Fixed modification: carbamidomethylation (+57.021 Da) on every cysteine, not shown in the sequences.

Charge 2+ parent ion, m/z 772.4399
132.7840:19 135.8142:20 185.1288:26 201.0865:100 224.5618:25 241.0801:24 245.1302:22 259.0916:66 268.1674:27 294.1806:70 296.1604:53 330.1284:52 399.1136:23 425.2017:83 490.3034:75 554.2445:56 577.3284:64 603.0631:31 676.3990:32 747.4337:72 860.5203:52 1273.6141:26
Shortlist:
1. QLAEELLAVSPVFK - probable
Theoretical neutral mass: 1542.8657 Da
Error: -0.3 ppm
Intensity explained: 81%
Backbone bonds with an ion: 6 of 13
Ion assignments:
132.7840 19 unassigned
135.8142 20 unassigned
185.1288 26 LA internal
201.0865 100 AE internal
224.5618 25 unassigned
241.0801 24 EE-H2O internal
245.1302 22 unassigned
259.0916 66 EE internal
268.1674 27 unassigned
294.1806 70 y2
296.1604 53 b3-NH3
330.1284 52 AEE internal
399.1136 23 unassigned
425.2017 83 b4-NH3
490.3034 75 y4
554.2445 56 b5-NH3
577.3284 64 y5
603.0631 31 unassigned
676.3990 32 y6
747.4337 72 y7
860.5203 52 y8
1273.6141 26 unassigned

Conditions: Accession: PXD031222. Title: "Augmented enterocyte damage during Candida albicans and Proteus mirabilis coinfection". The study's record names Candida albicans and Proteus mirabilis HI4320. Sample conditions: strain: HI4320; medium: KBM cell culture medium; treatment: none (unconditioned medium); time: 5 h. Digestion: trypsin. The mass spectrometer used for acquisition was Q Exactive HF.